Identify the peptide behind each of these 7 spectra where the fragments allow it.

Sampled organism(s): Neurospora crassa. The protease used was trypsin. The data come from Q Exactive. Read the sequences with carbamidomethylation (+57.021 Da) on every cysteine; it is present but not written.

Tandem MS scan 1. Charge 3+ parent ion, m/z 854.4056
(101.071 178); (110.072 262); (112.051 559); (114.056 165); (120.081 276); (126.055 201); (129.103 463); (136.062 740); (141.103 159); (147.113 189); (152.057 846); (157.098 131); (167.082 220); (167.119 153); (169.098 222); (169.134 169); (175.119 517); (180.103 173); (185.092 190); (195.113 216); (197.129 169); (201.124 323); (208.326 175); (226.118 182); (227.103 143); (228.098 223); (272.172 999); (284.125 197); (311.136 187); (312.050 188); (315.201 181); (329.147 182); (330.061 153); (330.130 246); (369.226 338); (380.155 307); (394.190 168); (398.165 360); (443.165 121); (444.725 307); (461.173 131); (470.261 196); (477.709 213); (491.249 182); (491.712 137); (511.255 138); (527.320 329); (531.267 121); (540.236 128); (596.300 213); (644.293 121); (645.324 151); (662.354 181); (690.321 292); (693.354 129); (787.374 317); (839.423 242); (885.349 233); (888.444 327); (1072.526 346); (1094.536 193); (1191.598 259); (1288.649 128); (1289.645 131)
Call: (pyro)-QGIHTS(ph)TPPPPPPPPSAPPNGPAMR
How sure: 0.40
Next best: (pyro)-QGIHTST(ph)PPPPPPPPSAPPNGPAMR - 0.30; (pyro)-QGIHT(ph)STPPPPPPPPSAPPNGPAMR - 0.30
The peaks do not settle the modification site.
What each peak is, assuming the first:
175.119,y1
531.267,y5
645.324,y6
839.423,y8
1094.536,y11
1191.598,y12
596.300,y12^2+
1288.649,y13
693.354,y14^2+
885.349,b8
491.712,b9^2+
540.236,b10^2+
690.321,b7-98
787.374,b8-98
394.190,b8-98^2+
491.249,b10-98^2+
226.118,int. GPA
101.071,immonium Q
110.072,immonium H
1289.645,y13 13C

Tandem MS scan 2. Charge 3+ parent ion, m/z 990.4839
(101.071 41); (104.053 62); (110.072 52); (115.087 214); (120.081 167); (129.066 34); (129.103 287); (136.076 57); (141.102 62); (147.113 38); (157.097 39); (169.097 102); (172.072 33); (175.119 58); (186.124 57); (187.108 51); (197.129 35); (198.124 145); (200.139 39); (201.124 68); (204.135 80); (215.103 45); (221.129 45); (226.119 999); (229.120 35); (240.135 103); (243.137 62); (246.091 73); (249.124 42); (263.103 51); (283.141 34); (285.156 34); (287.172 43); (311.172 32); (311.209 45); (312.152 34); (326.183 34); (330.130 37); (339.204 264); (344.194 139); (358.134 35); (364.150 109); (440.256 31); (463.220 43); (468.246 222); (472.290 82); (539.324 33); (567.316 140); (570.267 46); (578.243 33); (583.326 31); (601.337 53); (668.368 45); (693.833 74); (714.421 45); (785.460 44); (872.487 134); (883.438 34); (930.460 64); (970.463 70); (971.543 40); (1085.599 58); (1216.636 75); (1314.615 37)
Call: GVPQIEVTFDVDANGIMNVSALEKGT(ph)GK
How sure: 0.90
Next best: none
What each peak is:
147.113,y1
204.135,y2
570.267,y5
883.438,y8
970.463,y9
1314.615,y12
157.097,b2
186.124,y2-18
187.108,y2-17
287.172,y3-98
344.194,y4-98
472.290,y5-98
601.337,y6-98
714.421,y7-98
785.460,y8-98
872.487,y9-98
1085.599,y11-98
1216.636,y12-98
129.103,a2
285.156,int. NGI
330.130,int. DVD
339.204,int. PQI
358.134,int. DANG
364.150,int. TFD
463.220,int. VTFD
468.246,int. PQIE
567.316,int. PQIEV
668.368,int. PQIEVT
101.071,immonium Q
104.053,immonium M
120.081,immonium F

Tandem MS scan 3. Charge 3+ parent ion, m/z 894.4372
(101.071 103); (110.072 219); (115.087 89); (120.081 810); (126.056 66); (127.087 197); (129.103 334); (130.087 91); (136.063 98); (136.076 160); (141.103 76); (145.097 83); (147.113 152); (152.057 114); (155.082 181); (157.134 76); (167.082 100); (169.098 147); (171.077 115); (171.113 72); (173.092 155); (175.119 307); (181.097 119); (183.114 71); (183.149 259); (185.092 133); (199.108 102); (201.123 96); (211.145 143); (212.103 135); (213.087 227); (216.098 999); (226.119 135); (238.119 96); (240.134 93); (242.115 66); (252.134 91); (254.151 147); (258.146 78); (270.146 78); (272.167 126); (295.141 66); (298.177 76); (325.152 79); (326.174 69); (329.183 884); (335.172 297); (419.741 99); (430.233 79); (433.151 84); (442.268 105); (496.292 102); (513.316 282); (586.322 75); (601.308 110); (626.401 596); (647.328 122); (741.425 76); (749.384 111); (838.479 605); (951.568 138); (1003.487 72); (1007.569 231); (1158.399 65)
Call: TNLIPPGTPDEDES(ph)AILPDIPQLR
How sure: 0.50
Next best: TNLIPPGT(ph)PDEDESAILPDIPQLR - 0.40
The peaks do not settle the modification site.
What each peak is, assuming the first:
175.119,y1
513.316,y4
626.401,y5
741.425,y6
838.479,y7
419.741,y7^2+
951.568,y8
216.098,b2
329.183,b3
442.268,b4
496.292,y4-17
252.134,int. PPG
326.174,int. LPD
101.071,immonium Q

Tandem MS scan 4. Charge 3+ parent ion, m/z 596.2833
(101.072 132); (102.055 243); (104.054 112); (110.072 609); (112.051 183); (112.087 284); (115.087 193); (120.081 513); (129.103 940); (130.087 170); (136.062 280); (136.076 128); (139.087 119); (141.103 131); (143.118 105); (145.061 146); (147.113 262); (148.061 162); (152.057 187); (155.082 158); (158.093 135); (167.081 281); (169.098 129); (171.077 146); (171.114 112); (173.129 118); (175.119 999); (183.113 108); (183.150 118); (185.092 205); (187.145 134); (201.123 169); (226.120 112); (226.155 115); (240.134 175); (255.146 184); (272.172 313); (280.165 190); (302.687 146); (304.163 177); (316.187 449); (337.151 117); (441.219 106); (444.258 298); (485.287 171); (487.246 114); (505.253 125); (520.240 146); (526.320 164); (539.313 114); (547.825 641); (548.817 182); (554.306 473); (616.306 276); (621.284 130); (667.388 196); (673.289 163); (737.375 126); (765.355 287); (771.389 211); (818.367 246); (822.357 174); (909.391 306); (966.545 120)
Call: NRTS(ph)LLLSGGSTSEER
How sure: 0.75
Next best: NRT(ph)SLLLSGGSTSEER - 0.25
The peaks do not settle the modification site.
What each peak is, assuming the first:
175.119,y1
304.163,y2
520.240,y4
621.284,y5
822.357,y8
909.391,y9
765.355,b6
158.093,y1-17
616.306,y12-17^2+
441.219,b4-98
554.306,b5-98
667.388,b6-98
737.375,a6
102.055,immonium E
112.087,immonium R-17

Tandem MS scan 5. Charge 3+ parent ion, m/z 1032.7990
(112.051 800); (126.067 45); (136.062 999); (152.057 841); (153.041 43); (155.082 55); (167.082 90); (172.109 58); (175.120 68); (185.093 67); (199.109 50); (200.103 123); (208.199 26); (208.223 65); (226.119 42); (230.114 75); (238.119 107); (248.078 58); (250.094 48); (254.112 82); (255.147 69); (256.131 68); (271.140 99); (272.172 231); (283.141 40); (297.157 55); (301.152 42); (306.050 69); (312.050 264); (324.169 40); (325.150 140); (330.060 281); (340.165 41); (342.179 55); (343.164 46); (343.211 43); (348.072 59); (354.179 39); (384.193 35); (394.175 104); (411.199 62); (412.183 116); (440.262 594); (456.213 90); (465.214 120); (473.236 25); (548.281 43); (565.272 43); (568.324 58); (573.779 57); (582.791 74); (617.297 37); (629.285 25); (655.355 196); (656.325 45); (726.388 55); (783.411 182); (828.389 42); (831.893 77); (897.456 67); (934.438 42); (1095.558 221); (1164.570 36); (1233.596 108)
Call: QAAASASSATTQAATPSASSSS(ph)PTNGASQPAPR
How sure: 0.75
Next best: none
What each peak is:
175.120,y1
272.172,y2
343.211,y3
172.109,y3^2+
440.262,y4
568.324,y5
655.355,y6
726.388,y7
783.411,y8
897.456,y9
1095.558,y11
548.281,y11^2+
200.103,b2
271.140,b3
342.179,b4
255.147,y2-17
1164.570,y12-98
582.791,y12-98^2+
254.112,b3-17
324.169,b4-18
325.150,b4-17
411.199,b5-18
412.183,b5-17
828.389,b10-18
230.114,int. AAS
238.119,int. PSA-18
256.131,int. PSA
283.141,int. TQA-18
297.157,int. QPA
301.152,int. TQA
343.164,int. PSAS

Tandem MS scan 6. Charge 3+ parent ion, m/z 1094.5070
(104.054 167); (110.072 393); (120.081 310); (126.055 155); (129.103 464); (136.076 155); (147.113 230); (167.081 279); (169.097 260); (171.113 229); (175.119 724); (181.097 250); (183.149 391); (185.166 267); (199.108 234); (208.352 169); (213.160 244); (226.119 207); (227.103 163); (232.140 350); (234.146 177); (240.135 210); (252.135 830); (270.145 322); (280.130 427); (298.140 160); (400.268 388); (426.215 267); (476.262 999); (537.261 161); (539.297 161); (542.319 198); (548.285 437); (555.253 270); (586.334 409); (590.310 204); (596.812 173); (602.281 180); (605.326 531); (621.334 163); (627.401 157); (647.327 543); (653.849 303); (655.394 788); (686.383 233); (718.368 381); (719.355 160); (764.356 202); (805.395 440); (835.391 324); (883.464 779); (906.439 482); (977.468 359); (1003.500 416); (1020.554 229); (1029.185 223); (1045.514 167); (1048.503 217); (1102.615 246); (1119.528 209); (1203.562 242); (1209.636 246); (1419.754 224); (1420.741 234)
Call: AWSVVS(ph)LGGPAAAAETGEGSAAAAAAAAATDSAGGTR
How sure: 0.30
Next best: AWS(ph)VVSLGGPAAAAETGEGSAAAAAAAAATDSAGGTR - 0.25
The peaks do not settle the modification site.
What each peak is, assuming the first:
175.119,y1
548.285,y6
764.356,y8
835.391,y9
906.439,y10
977.468,y11
1048.503,y12
1119.528,y13
426.215,b4-18

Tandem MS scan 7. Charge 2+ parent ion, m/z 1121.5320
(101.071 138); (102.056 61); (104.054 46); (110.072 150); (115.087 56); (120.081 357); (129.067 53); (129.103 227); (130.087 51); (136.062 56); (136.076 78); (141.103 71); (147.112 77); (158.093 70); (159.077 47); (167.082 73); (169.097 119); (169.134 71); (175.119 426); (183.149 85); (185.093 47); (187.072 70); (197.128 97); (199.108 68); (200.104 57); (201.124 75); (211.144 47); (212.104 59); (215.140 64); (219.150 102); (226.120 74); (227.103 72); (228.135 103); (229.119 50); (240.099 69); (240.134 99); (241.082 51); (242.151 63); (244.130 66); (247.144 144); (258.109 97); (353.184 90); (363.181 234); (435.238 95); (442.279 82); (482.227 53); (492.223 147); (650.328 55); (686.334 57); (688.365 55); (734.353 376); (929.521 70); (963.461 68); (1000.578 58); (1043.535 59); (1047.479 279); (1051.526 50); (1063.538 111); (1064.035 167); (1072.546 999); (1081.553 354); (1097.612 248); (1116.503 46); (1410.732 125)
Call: FVVQLGERVS(ph)PTDIEEGMR
How sure: 0.99
Next best: none
What each peak is:
175.119,y1
363.181,y3
492.223,y4
734.353,y6
1047.479,y9
247.144,b2
929.521,b8
158.093,y1-17
1116.503,y10-98
686.334,y12-98^2+
1097.612,b10-98
1410.732,b13-98
219.150,a2
1072.546,parent-98^2+
159.077,int. GE-28
187.072,int. GE
199.108,int. PT
201.124,int. DI-28
228.135,int. VQ
229.119,int. DI
242.151,int. QL
101.071,immonium Q
102.056,immonium E
104.054,immonium M
120.081,immonium F